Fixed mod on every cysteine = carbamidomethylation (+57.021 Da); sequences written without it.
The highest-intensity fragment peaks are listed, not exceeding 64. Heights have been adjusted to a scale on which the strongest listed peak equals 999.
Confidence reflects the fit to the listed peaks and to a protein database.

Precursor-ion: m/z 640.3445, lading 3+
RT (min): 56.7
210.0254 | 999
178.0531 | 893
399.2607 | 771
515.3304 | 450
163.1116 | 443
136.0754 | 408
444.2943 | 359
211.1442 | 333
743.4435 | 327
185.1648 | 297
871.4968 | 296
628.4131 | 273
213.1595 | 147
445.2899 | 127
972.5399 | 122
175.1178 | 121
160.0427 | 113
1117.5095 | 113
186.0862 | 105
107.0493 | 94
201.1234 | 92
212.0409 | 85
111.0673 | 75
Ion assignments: imm Y at 136.0754, y1 at 175.1178, a2 at 185.1648, b2 at 213.1595, y4 at 444.2943, y5 at 515.3304, y6 at 628.4131, y7 at 743.4435, y9 at 871.4968, y10 at 972.5399
Leading candidate: VIANITDGYTGADLAGLVR
P(correct): 90%
PTMs: none; Elemental formula: C84H139N23O28; Monoisotopic mass: 1918.0160 Da; Error: -2.2 ppm; Explained intensity: 40%; Bonds covered: 8 of 18; Order not shown by the fragments: V1-I2, A3-Y9, G11-A12, G16-V18

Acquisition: Proteolytic enzyme: trypsin. For these measurements the instrument was Q Exactive and fragmentation was done by HCD.